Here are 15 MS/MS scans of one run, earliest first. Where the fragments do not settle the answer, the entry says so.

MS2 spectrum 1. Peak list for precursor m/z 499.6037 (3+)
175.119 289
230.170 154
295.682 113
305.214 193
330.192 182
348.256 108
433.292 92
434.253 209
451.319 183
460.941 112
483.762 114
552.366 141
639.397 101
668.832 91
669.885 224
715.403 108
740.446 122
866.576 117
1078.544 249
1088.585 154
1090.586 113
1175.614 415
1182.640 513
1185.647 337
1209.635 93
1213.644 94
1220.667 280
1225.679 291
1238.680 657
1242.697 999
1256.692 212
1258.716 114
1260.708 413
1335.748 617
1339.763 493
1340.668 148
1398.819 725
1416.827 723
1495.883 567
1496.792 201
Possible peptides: {"[TMTpro]-ERS[Phospho]TSTK[TMTpro]": "high"}
Theoretical neutral mass: 1495.7893 Da; Precursor error: +0.0 ppm
Interpreted peaks:
  434.25 b1
  1496.79 precursor
  305.21 cleaved tag
  451.32 y1
  330.19 b3-98^2
  552.37 y2
  740.45 y4
  295.68 b2^2
  639.40 y3

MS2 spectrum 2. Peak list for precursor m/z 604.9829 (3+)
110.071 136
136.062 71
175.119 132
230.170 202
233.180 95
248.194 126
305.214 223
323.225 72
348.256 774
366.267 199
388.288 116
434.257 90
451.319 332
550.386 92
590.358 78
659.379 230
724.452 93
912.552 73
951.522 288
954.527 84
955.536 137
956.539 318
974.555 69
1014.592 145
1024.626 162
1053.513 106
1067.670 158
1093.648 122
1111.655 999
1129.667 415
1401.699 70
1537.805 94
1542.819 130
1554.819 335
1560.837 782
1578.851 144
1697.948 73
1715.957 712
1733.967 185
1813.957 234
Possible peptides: {"[TMTpro]-RESAS[Phospho]SSSSVK[TMTpro]": "very low", "[TMTpro]-RESASSS[Phospho]SSVK[TMTpro]": "very low", "[TMTpro]-RESASS[Phospho]SSSVK[TMTpro]": "very low", "[TMTpro]-RES[Phospho]ASSSSSVK[TMTpro]": "very low"}
Interpreted peaks for the leading candidate:
  451.32 y1
  659.38 b3-18
  305.21 cleaved tag
  724.45 y4
  550.39 y2
  590.36 b2

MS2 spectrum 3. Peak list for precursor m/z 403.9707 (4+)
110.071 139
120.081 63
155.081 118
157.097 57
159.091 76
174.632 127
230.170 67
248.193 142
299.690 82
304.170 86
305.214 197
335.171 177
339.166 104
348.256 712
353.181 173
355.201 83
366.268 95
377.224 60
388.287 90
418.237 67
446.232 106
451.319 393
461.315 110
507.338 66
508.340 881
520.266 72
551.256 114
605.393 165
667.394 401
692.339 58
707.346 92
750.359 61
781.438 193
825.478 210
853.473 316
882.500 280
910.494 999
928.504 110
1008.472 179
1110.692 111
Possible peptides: {"[TMTpro]-RHS[Phospho]WGPGK[TMTpro]": "very high"}
Theoretical neutral mass: 1611.8532 Da; Precursor error: +0.3 ppm
Interpreted peaks:
  910.49 b5-98
  508.34 y2
  667.39 b3-98
  451.32 y1
  853.47 b4-98
  305.21 cleaved tag
  1008.47 b5
  605.39 y3
  110.07 immonium H
  155.08 int(GP)
  461.32 b1
  299.69 b2^2
  159.09 immonium W

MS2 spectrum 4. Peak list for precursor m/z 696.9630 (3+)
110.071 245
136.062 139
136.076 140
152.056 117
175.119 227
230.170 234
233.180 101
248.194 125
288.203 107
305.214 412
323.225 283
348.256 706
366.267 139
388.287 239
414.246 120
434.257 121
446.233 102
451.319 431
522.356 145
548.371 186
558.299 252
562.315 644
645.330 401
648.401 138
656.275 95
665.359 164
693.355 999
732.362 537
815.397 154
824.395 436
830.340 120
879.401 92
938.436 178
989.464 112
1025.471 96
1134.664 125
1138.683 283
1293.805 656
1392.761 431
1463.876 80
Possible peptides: {"[TMTpro]-EQMMNSSM[Oxidation]SSGSGS[Phospho]LR": "high", "[TMTpro]-EQMMNSSM[Oxidation]SSGS[Phospho]GSLR": "very low"}
Theoretical neutral mass: 2087.8648 Da; Precursor error: +1.1 ppm
Interpreted peaks for the leading candidate:
  693.36 b3
  562.32 b2
  732.36 y8-98
  824.40 b4
  305.21 cleaved tag
  645.33 y7-98
  558.30 y6-98
  175.12 y1
  938.44 b5
  665.36 a3
  434.26 b1
  830.34 y8
  414.25 y4-98
  288.20 y2
  1025.47 b6
  656.28 y6
  879.40 y9-98

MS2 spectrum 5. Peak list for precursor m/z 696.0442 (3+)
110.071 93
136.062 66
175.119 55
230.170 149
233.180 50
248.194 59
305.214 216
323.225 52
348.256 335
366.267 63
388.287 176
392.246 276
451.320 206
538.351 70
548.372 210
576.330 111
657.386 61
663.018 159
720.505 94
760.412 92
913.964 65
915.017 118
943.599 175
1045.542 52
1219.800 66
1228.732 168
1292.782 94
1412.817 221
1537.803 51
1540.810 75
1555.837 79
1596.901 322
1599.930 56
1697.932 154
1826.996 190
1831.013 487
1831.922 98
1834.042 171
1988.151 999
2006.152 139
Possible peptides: {"[TMTpro]-SPSPSPTSPGS[Phospho]LRK[TMTpro]": "high"}
Theoretical neutral mass: 2085.1117 Da; Precursor error: -0.4 ppm
Interpreted peaks:
  1596.90 y13-98
  392.25 b1
  1412.82 y11-98
  305.21 cleaved tag
  451.32 y1
  943.60 y6-98
  1228.73 y9-98
  576.33 b3
  720.51 y3
  760.41 b5
  1045.54 b8

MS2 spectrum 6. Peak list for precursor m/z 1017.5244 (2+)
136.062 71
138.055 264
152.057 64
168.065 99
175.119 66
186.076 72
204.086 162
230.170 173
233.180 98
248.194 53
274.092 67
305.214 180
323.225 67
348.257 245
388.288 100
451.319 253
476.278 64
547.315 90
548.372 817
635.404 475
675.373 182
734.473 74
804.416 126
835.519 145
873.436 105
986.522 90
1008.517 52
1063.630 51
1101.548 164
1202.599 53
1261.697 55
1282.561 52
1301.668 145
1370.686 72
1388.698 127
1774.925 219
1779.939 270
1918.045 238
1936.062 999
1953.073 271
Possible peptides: {"[TMTpro]-GNAQES[Phospho]LDTVSPK[TMTpro]": "very high"}
Theoretical neutral mass: 2033.0327 Da; Precursor error: +0.7 ppm
Interpreted peaks:
  548.37 y2
  635.40 y3
  451.32 y1
  675.37 b4
  305.21 cleaved tag
  1101.55 b8-98
  1301.67 b10-98
  835.52 y5
  1388.70 b11-98
  804.42 b5
  873.44 b6-98
  986.52 b7-98
  547.32 b3
  734.47 y4
  476.28 b2
  1261.70 y9-98
  1202.60 b9-98
  1282.56 b9-18
  1008.52 precursor-18^2
  1063.63 y7

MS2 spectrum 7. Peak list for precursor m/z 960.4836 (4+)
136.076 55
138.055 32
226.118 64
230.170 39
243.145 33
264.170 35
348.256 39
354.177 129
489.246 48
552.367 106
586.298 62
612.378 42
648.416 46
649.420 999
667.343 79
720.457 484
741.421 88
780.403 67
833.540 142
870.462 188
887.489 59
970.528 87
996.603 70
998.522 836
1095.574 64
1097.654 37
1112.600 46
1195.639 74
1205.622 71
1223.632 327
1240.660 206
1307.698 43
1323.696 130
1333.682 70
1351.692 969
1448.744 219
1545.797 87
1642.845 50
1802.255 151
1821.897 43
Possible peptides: {"[TMTpro]-GLHEEQPQQPPPPPPQS[Phospho]PEEGTTYIAPTK[TMTpro]": "high", "[TMTpro]-GLHEEQPQQPPPPPPQSPEEGT[Phospho]TYIAPTK[TMTpro]": "very low"}
Theoretical neutral mass: 3837.9112 Da; Precursor error: -1.5 ppm
Interpreted peaks for the leading candidate:
  649.42 y3
  1351.69 b9
  998.52 b6
  720.46 y4
  1223.63 b8
  1448.74 b10
  870.46 b5
  833.54 y5
  1323.70 y22-98^2
  354.18 int(QPQ)
  552.37 y2
  741.42 b4
  1545.80 b11
  970.53 a6
  667.34 b9-18^2
  1195.64 y20-98^2
  1205.62 b8-18
  1333.68 b9-18
  996.60 y6
  1095.57 b7
  226.12 int(QP)
  136.08 immonium Y
  1642.85 b12
  612.38 b3
  1097.65 y7

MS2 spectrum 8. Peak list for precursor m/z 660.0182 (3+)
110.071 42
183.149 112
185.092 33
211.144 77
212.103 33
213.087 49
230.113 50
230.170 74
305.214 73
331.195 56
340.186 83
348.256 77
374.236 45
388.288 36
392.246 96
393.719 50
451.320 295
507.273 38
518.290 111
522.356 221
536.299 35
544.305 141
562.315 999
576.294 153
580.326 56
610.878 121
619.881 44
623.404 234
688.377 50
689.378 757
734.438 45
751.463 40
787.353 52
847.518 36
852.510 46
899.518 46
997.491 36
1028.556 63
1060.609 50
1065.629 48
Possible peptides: {"[TMTpro]-SDS[Phospho]LPLETQTAK[TMTpro]": "very high"}
Theoretical neutral mass: 1977.0317 Da; Precursor error: +0.5 ppm
Interpreted peaks:
  689.38 b4-98
  451.32 y1
  623.40 y3
  522.36 y2
  576.29 b3-98
  183.15 int(LP-28)
  392.25 b1
  340.19 int(PLE)
  211.14 int(LP)
  305.21 cleaved tag
  1028.56 b7-98
  787.35 b4
  230.11 int(TQ)
  899.52 b6-98
  852.51 y5
  734.44 y4-17
  751.46 y4
  507.27 b2
  997.49 b6
  212.10 int(TQ-18)

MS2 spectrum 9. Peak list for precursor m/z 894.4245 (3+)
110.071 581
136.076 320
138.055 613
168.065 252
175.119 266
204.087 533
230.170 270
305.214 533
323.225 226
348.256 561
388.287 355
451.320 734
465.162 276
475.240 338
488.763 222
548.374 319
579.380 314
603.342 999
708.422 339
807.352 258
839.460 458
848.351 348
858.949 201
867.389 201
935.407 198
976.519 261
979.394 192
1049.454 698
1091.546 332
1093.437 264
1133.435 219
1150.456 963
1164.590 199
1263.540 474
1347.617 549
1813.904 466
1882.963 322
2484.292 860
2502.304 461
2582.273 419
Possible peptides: {"[TMTpro]-SQT[Phospho]PS[Phospho]PSTLNIDHMEQK[TMTpro]": "high", "[TMTpro]-S[Phospho]QTPS[Phospho]PSTLNIDHMEQK[TMTpro]": "very low"}
Theoretical neutral mass: 2680.2466 Da; Precursor error: +1.9 ppm
Interpreted peaks for the leading candidate:
  603.34 b3-98
  451.32 y1
  110.07 immonium H
  305.21 cleaved tag
  839.46 y4
  708.42 y3
  1091.55 y6
  1882.96 y14-98
  579.38 y2
  976.52 y5
  488.76 y5^2
  867.39 b5-98
  858.95 y12^2

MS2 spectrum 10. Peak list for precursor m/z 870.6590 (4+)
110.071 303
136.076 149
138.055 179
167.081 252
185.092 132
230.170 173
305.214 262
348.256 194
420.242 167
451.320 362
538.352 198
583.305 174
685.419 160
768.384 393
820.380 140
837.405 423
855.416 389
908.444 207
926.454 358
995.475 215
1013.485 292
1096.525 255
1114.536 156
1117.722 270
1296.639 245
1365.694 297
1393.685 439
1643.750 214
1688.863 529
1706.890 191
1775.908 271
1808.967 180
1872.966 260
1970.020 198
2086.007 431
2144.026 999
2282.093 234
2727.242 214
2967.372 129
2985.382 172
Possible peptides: {"[TMTpro]-DYNASASTIS[Phospho]PPSS[Phospho]M[Oxidation]EEDK[TMTpro]FSK[TMTpro]": "low", "[TMTpro]-DYNASASTIS[Phospho]PPS[Phospho]SM[Oxidation]EEDK[TMTpro]FSK[TMTpro]": "very low", "[TMTpro]-DYNASASTISPPS[Phospho]S[Phospho]M[Oxidation]EEDK[TMTpro]FSK[TMTpro]": "very low"}
Interpreted peaks for the leading candidate:
  1393.69 b11-98
  2086.01 y12
  837.41 b5-18
  768.38 b4
  855.42 b5
  451.32 y1
  926.45 b6
  1013.49 b7
  1117.72 y4
  305.21 cleaved tag
  1096.53 b8-18
  167.08 int(PS-18)
  1296.64 b10-98
  995.48 b7-18
  908.44 b6-18
  538.35 y2
  1706.89 y9-98
  583.31 b2
  420.24 b1
  685.42 y3
  1114.54 b8
  136.08 immonium Y
  185.09 int(PS)

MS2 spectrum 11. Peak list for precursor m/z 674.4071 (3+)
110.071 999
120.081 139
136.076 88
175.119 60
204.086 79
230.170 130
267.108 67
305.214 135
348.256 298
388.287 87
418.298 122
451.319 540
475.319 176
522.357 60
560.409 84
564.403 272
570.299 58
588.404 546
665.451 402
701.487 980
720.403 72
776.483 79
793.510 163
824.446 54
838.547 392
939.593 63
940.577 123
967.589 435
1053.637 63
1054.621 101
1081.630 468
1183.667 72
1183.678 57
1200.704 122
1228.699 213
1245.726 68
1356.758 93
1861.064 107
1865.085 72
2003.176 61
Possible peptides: {"[TMTpro]-IGILHENFQTLK[TMTpro]": "very high"}
Theoretical neutral mass: 2020.1966 Da; Precursor error: +1.4 ppm
Interpreted peaks:
  110.07 immonium H
  701.49 b4
  588.40 b3
  451.32 y1
  1081.63 b7
  967.59 b6
  665.45 y3
  838.55 b5
  564.40 y2
  1228.70 b8
  475.32 b2
  793.51 y4
  120.08 immonium F
  305.21 cleaved tag
  940.58 y5
  418.30 b1
  1200.70 a8
  1054.62 y6
  1356.76 b9
  560.41 a3
  776.48 y4-17
  1183.67 y7
  720.40 b10-18^2
  267.11 int(HE)
  1053.64 a7
  939.59 a6

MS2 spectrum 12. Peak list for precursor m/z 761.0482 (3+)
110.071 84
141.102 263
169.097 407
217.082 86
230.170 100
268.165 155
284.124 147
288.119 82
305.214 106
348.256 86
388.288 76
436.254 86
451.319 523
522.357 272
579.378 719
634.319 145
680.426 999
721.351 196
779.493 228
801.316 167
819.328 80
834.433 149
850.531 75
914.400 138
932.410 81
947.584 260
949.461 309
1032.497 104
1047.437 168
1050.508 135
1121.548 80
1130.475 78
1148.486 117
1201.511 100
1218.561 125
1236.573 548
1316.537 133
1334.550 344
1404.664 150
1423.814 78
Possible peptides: {"[TMTpro]-MS[Phospho]ESLDTADPAVTGAK[TMTpro]": "very high"}
Theoretical neutral mass: 2280.1206 Da; Precursor error: +1.0 ppm
Interpreted peaks:
  680.43 y4
  579.38 y3
  1236.57 b9-98
  451.32 y1
  169.10 int(PA)
  1334.55 b9
  949.46 b6-98
  522.36 y2
  141.10 int(PA-28)
  947.58 y7
  779.49 y5
  721.35 b4-98
  1047.44 b6
  801.32 b4-18
  268.17 int(PAV)
  1404.66 b11-98
  834.43 b5-98
  284.12 int(ADP)
  634.32 b3-98
  914.40 b5-18
  1050.51 b7-98
  1316.54 b9-18
  1148.49 b7
  305.21 cleaved tag
  1201.51 b8-18
  217.08 int(ES)
  436.25 b1
  288.12 int(DTA)
  932.41 b5
  1121.55 b8-98
  819.33 b4
  1130.48 b7-18
  850.53 y6

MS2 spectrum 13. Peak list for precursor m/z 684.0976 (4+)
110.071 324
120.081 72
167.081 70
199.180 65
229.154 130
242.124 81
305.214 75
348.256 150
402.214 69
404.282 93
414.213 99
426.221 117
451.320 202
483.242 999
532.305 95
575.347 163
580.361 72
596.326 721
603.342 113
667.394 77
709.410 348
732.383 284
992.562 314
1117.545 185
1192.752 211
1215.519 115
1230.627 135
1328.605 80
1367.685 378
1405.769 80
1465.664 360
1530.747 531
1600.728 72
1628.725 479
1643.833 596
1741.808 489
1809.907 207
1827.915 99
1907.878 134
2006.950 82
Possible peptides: {"[TMTpro]-S[Phospho]ASAEAANEIHYIPSVLIGGHGR": "moderate", "[TMTpro]-SAS[Phospho]AEAANEIHYIPSVLIGGHGR": "very low"}
Interpreted peaks for the leading candidate:
  483.24 y5
  596.33 y6
  1643.83 b13-98
  1530.75 b12-98
  1741.81 b13
  1628.73 b12
  1367.69 b11-98
  1465.66 b11
  709.41 y7
  110.07 immonium H
  992.56 y10
  732.38 b5-98
  1117.55 b9-98
  1230.63 b10-98
  1907.88 b15-18
  426.22 y4
  1215.52 b9
  603.34 b4-98
  1827.92 b15-98
  414.21 int(IHY)
  532.31 b3-98
  2006.95 b16-18
  242.12 y5^2
  1405.77 y13
  1328.61 b10
  305.21 cleaved tag
  1600.73 a12

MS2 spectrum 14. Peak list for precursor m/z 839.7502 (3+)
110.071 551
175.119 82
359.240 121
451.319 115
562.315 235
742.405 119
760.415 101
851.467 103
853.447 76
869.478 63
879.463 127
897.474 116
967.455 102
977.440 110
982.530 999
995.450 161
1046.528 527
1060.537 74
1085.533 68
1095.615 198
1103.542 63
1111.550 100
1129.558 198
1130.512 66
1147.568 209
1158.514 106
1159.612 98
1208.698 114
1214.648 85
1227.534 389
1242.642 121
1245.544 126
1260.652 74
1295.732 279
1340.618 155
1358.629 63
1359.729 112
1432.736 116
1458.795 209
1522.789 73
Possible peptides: {"[TMTpro]-STS[Phospho]PTHYSLLPSLQM[Oxidation]DALR": "moderate", "[TMTpro]-ST[Phospho]SPTHYSLLPSLQM[Oxidation]DALR": "very low", "[TMTpro]-S[Phospho]TSPTHYSLLPSLQM[Oxidation]DALR": "very low"}
Interpreted peaks for the leading candidate:
  982.53 y9-64
  110.07 immonium H
  1046.53 y9
  1227.53 b8-18
  1295.73 y12-64
  562.32 b3-98
  1458.80 y13-64
  1147.57 b8-98
  1095.62 y10-64
  995.45 b6
  1340.62 b9-18
  1245.54 b8
  359.24 y3
  897.47 b6-98
  1208.70 y11-64
  1359.73 y12
  977.44 b6-18
  1158.51 b7
  967.46 a6
  760.42 b5-98
  1159.61 y10
  175.12 y1
  1260.65 b9-98
  1060.54 b7-98
  1522.79 y13
  1130.51 a7
  1358.63 b9

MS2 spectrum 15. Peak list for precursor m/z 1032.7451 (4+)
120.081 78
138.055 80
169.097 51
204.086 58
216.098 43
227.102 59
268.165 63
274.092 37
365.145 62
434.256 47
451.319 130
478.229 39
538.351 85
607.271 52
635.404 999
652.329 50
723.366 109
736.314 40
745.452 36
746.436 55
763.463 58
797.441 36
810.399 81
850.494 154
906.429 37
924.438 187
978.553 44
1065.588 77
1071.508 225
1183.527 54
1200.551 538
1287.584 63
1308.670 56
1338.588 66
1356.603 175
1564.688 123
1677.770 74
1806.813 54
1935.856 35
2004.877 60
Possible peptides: {"[TMTpro]-EMSASNFESS[Phospho]PEIEESPAVLSTLDQSQSQPSK[TMTpro]": "low", "[TMTpro]-EMSASNFESSPEIEES[Phospho]PAVLSTLDQSQSQPSK[TMTpro]": "low", "[TMTpro]-EMSASNFESSPEIEESPAVLS[Phospho]TLDQSQSQPSK[TMTpro]": "very low"}
Interpreted peaks for the leading candidate:
  635.40 y3
  1200.55 b8
  1071.51 b7
  924.44 b6
  1356.60 b10-98
  850.49 y5
  451.32 y1
  723.37 b4
  538.35 y2
  810.40 b5
  120.08 immonium F
  1065.59 y7
  1287.58 b9
  268.17 int(PAV)
  227.10 int(PE)
  763.46 y4
  1308.67 y9
  746.44 y4-17
  1183.53 b8-17
  169.10 int(PA)
  652.33 b3
  434.26 b1
  978.55 y6
  216.10 int(QS)
  906.43 b6-18
  745.45 y4-18

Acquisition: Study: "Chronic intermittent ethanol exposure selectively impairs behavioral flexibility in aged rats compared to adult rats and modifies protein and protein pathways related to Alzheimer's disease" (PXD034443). The material is from Rattus norvegicus. Sample conditions: material: hippocampus; time: aged (70 weeks old at start); extract: phosphopeptide enrichment; tmt mix: ethanol gavage and water gavage rats; fraction: 5. Proteolytic enzyme: trypsin. Spectrometer: Q Exactive HF.